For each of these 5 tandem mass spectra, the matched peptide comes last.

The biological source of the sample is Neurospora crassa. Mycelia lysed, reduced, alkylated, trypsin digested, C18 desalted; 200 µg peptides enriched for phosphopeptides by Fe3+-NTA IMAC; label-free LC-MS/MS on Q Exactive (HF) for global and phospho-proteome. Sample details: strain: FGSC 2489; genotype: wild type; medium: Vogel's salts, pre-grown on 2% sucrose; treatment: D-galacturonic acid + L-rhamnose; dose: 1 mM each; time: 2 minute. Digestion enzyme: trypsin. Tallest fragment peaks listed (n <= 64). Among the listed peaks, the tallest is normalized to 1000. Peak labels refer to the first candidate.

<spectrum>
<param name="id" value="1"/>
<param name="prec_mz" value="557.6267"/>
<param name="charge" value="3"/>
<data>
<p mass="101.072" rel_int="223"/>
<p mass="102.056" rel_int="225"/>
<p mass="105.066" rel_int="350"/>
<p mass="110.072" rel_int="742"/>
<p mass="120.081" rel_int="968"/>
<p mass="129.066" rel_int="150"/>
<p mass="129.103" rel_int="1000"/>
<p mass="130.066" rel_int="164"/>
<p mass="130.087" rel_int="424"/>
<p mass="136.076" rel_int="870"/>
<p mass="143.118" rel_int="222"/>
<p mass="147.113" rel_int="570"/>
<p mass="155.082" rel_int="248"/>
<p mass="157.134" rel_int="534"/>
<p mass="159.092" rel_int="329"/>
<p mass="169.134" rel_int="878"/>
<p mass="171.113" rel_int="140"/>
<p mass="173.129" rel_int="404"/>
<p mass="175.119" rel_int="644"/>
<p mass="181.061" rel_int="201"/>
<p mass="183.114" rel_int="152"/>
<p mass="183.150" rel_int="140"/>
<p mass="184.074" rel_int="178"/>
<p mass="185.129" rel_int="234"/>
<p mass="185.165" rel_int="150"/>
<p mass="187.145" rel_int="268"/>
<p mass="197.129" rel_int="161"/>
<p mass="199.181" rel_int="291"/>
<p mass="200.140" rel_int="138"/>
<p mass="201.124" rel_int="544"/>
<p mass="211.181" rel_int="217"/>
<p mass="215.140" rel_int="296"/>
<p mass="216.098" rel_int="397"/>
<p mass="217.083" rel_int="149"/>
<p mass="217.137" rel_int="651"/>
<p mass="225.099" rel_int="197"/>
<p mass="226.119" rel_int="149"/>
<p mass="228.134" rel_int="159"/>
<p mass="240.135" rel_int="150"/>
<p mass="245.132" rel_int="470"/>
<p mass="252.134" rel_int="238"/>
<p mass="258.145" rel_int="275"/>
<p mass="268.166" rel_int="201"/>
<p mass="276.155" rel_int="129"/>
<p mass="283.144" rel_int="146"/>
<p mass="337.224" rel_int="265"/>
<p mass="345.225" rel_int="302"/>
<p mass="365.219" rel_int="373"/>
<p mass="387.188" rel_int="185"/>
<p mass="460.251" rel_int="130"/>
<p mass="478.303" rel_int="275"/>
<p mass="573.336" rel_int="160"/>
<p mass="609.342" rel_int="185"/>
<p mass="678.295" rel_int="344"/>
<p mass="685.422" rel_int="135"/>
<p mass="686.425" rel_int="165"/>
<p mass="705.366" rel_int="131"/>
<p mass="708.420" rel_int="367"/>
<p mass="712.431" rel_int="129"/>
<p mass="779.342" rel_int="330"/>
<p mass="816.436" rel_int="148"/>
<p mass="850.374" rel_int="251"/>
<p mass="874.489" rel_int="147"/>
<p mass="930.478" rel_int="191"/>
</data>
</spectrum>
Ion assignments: 147.113 -> y1+ | 276.155 -> y2+ | 678.295 -> y6+ | 779.342 -> y7+ | 850.374 -> y8+ | 245.132 -> b2+ | 129.103 -> y1-H2O+ | 130.087 -> y1-NH3+ | 258.145 -> y2-H2O+ | 130.066 -> y2-NH3++ | 387.188 -> y3-H2O+ | 705.366 -> y14-NH3++ | 217.137 -> a2+ | 252.134 -> internal PPG | 268.166 -> internal PGL | 365.219 -> internal PPGL | 478.303 -> internal PPGLL | 102.056 -> imm. E
Putative peptide: LMVPPGLLATGTDEEK
Reliability: fairly high
Next best: n/a
Calculated monoisotopic mass: 1669.8597 Da | Explained intensity: 32% | Organism: Neurospora crassa

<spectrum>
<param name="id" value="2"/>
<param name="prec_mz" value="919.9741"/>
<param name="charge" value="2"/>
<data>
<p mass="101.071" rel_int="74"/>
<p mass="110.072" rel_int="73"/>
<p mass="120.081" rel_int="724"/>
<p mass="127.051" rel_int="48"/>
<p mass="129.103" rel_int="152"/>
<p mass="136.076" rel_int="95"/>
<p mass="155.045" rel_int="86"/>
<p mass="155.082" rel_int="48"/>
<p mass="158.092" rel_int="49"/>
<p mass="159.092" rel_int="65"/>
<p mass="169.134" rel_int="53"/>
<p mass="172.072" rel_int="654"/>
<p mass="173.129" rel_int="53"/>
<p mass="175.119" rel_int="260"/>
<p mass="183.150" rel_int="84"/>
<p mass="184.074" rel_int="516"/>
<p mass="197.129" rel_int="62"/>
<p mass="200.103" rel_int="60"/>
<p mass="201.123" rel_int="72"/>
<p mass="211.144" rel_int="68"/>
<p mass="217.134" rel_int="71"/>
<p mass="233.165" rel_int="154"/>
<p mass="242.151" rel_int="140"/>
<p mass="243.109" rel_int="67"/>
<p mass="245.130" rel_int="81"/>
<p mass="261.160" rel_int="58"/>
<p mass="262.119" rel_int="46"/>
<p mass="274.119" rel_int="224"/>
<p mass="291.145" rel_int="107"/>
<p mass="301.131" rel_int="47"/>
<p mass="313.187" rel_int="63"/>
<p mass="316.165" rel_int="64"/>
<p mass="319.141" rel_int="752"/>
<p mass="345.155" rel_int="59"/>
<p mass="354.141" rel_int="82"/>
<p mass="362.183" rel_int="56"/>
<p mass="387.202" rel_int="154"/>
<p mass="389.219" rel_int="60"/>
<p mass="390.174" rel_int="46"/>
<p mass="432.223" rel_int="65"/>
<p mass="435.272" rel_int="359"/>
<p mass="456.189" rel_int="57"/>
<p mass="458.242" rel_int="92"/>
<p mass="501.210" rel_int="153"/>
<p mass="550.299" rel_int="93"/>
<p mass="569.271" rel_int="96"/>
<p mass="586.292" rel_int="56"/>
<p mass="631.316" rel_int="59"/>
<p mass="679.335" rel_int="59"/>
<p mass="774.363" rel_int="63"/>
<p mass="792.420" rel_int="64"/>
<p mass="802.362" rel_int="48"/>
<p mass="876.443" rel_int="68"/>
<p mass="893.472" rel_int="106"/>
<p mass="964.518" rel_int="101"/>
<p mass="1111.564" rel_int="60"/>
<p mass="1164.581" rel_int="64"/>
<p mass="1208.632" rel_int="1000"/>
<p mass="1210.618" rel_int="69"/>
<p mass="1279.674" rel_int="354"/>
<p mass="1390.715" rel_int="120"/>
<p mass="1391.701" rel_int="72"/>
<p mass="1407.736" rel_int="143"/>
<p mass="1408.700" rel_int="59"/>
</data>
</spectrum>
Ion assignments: 175.119 -> y1+ | 435.272 -> y3+ | 550.299 -> y4+ | 679.335 -> y5+ | 792.420 -> y6+ | 893.472 -> y7+ | 964.518 -> y8+ | 1111.564 -> y9+ | 1208.632 -> y10+ | 1279.674 -> y11+ | 1407.736 -> y12+ | 172.072 -> b2+ | 319.141 -> b3+ | 432.223 -> b4+ | 631.316 -> b6+ | 158.092 -> y1-NH3+ | 876.443 -> y7-NH3+ | 1390.715 -> y12-NH3+ | 155.045 -> b2-NH3+ | 301.131 -> b3-H2O+ | 291.145 -> a3+ | 200.103 -> internal QA | 217.134 -> internal PF-CO | 233.165 -> internal FI-CO | 242.151 -> internal IQ | 245.130 -> internal PF | 261.160 -> internal FI | 262.119 -> internal NF | 313.187 -> internal IQA | 316.165 -> internal APF | 387.202 -> internal APFA | 389.219 -> internal FIQ | 101.071 -> imm. Q | 120.081 -> imm. F
Putative peptide: GNFIQAPFATLEDLFR
Reliability: high
Next best: n/a
Calculated monoisotopic mass: 1837.9363 Da | Explained intensity: 70% | Organism: Neurospora crassa

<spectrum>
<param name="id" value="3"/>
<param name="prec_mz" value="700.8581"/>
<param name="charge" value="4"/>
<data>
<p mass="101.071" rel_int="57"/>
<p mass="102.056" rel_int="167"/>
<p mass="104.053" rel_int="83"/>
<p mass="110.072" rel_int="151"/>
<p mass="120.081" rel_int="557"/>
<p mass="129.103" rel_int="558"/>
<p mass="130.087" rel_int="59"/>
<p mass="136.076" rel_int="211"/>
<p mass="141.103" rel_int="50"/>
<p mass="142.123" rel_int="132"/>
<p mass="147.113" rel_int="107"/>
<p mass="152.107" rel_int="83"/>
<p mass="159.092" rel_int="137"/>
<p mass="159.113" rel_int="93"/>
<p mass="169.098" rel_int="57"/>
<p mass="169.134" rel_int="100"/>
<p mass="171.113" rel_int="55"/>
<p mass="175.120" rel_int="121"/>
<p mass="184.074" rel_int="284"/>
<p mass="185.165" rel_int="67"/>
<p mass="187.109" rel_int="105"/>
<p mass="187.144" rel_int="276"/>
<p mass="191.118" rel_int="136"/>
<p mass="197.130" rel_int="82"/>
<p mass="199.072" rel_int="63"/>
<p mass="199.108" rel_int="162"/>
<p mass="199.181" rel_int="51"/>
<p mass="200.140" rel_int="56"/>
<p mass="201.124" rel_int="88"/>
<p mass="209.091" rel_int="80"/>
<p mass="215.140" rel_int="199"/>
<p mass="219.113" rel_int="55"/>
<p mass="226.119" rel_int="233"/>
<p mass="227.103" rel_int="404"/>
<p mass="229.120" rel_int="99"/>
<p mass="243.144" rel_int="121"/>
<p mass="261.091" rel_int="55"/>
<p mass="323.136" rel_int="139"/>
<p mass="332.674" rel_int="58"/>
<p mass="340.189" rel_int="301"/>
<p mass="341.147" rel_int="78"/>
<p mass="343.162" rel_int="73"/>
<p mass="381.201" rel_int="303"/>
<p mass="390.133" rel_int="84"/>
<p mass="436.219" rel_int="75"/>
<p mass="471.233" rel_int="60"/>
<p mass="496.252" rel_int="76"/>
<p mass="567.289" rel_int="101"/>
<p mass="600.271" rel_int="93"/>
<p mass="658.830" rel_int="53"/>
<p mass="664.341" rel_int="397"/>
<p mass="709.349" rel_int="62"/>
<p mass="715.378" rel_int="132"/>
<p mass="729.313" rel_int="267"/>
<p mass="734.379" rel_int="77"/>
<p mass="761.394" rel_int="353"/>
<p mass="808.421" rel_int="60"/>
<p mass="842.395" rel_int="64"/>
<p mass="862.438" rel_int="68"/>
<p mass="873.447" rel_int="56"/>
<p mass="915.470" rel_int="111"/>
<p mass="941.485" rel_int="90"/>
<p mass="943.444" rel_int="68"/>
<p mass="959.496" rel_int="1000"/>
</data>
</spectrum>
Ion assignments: 175.120 -> y1+ | 496.252 -> y4+ | 567.289 -> y5+ | 664.341 -> y6+ | 332.674 -> y6++ | 761.394 -> y7+ | 381.201 -> y7++ | 862.438 -> y8+ | 959.496 -> y9+ | 658.830 -> y12++ | 715.378 -> y13++ | 808.421 -> y15++ | 215.140 -> b2+ | 943.444 -> b8+ | 941.485 -> y9-H2O+ | 197.130 -> b2-H2O+ | 187.144 -> a2+ | 340.189 -> internal PEI | 343.162 -> internal LDN | 390.133 -> internal MEE | 600.271 -> internal PEIME | 729.313 -> internal PEIMEE | 102.056 -> imm. E | 104.053 -> imm. M | 136.076 -> imm. Y
Putative peptide: LTPEIMEEIESVLDNKPTPPATYGR
Reliability: high
Next best: n/a
Calculated monoisotopic mass: 2799.4001 Da | Explained intensity: 49% | Organism: Neurospora crassa

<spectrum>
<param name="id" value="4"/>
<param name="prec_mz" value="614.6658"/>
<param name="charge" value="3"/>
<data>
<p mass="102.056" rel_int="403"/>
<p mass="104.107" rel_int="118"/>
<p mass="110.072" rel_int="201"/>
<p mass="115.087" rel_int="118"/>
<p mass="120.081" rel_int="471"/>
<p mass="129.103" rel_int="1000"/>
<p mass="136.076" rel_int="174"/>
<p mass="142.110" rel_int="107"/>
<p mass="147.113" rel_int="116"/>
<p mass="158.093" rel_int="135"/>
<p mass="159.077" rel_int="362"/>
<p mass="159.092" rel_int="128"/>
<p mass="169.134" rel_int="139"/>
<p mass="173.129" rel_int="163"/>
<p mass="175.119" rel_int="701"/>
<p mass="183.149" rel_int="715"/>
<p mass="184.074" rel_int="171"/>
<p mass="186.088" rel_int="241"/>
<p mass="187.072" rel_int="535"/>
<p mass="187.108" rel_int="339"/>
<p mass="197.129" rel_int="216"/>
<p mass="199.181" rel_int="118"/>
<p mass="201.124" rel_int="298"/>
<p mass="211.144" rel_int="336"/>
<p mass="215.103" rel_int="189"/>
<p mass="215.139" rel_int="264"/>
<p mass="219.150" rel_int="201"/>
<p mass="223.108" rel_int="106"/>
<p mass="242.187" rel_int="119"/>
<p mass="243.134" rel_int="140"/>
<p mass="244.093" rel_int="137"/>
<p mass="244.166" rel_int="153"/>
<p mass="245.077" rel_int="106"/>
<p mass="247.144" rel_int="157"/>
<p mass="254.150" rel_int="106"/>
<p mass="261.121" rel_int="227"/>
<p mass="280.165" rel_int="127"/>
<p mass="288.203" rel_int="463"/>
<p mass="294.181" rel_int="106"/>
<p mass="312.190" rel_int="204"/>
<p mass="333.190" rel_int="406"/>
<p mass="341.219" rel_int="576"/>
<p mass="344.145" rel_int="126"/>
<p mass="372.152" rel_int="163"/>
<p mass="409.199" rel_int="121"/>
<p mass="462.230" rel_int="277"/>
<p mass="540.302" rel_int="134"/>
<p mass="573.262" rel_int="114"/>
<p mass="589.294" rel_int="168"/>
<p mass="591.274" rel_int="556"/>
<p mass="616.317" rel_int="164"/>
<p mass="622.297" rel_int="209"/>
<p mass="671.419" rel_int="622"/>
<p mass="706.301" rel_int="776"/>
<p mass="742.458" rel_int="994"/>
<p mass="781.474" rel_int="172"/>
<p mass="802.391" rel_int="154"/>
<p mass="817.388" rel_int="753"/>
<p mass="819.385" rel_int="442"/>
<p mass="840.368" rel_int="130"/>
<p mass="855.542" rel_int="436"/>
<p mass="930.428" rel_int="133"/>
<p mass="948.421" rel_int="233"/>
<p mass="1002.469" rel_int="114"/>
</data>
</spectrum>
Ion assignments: 175.119 -> y1+ | 333.190 -> y3+ | 462.230 -> y4+ | 591.274 -> y5+ | 706.301 -> y6+ | 819.385 -> y7+ | 948.421 -> y8+ | 242.187 -> b2+ | 781.474 -> b7+ | 158.093 -> y1-NH3+ | 223.108 -> y4-NH3++ | 573.262 -> y5-H2O+ | 930.428 -> y8-H2O+ | 294.181 -> internal PIT-H2O | 312.190 -> internal PIT | 540.302 -> internal PITVE | 102.056 -> imm. E
Putative peptide: IKPITVELELDEEGTR
Reliability: high
Next best: n/a
Calculated monoisotopic mass: 1840.9782 Da | Explained intensity: 28% | Organism: Neurospora crassa

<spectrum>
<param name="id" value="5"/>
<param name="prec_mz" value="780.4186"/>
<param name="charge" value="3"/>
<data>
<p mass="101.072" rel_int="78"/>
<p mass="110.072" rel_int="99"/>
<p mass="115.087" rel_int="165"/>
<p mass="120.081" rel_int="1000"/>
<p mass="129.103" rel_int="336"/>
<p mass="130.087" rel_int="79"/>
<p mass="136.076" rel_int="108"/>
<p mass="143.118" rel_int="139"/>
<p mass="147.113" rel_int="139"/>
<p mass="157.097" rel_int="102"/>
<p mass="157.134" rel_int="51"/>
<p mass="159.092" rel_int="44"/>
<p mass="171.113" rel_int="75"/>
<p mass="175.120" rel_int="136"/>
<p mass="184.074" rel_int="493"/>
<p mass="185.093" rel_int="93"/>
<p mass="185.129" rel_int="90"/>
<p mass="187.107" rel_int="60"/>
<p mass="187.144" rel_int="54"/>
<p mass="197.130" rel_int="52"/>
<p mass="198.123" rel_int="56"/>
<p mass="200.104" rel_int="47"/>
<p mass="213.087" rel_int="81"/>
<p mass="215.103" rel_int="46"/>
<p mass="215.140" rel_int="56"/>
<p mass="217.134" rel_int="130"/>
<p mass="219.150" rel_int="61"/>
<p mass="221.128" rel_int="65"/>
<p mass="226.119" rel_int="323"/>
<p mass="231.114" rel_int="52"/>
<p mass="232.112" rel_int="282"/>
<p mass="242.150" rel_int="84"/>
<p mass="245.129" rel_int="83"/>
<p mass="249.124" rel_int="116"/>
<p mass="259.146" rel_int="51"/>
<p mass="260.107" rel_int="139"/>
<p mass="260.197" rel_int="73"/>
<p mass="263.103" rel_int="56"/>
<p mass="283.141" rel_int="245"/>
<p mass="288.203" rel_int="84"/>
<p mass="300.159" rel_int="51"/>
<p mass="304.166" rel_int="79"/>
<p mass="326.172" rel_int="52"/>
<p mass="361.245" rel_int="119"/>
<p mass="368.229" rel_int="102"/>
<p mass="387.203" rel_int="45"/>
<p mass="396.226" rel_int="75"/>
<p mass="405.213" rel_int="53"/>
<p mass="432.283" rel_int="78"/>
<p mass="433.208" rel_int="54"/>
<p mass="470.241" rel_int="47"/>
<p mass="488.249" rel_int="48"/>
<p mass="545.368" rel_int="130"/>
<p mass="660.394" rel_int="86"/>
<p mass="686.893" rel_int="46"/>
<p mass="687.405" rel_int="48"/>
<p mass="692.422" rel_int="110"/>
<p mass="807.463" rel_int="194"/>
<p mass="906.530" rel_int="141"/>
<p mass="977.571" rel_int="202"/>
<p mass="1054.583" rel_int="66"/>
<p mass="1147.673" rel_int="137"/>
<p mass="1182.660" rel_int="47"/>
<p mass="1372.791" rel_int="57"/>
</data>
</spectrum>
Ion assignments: 147.113 -> y1+ | 260.197 -> y2+ | 361.245 -> y3+ | 432.283 -> y4+ | 545.368 -> y5+ | 660.394 -> y6+ | 807.463 -> y7+ | 906.530 -> y8+ | 977.571 -> y9+ | 1147.673 -> y11+ | 1372.791 -> y13+ | 686.893 -> y13++ | 157.097 -> b2+ | 304.166 -> b3+ | 405.213 -> b4+ | 130.087 -> y1-NH3+ | 387.203 -> b4-H2O+ | 488.249 -> b5-H2O+ | 129.103 -> a2+ | 143.118 -> internal GI-CO | 157.134 -> internal IA-CO | 171.113 -> internal GI | 185.093 -> internal DP-CO | 185.129 -> internal IA | 187.144 -> internal TL-CO | 197.130 -> internal TL-H2O | 198.123 -> internal PQ-CO | 213.087 -> internal DP | 215.140 -> internal TL | 217.134 -> internal PF-CO | 221.128 -> internal FT-CO | 226.119 -> internal PQ | 231.114 -> internal FT-H2O | 242.150 -> internal GIA | 245.129 -> internal PF | 249.124 -> internal FT | 263.103 -> internal FD | 283.141 -> internal PQG | 396.226 -> internal PQGI | 433.208 -> internal AVFD | 470.241 -> internal PFPQ | 101.072 -> imm. Q | 120.081 -> imm. F
Putative peptide: GVFTTTDPFPQGIAVFDLATLK with an M+1 precursor
Reliability: fairly high
Next best: n/a
Calculated monoisotopic mass: 2337.2256 Da | Explained intensity: 70%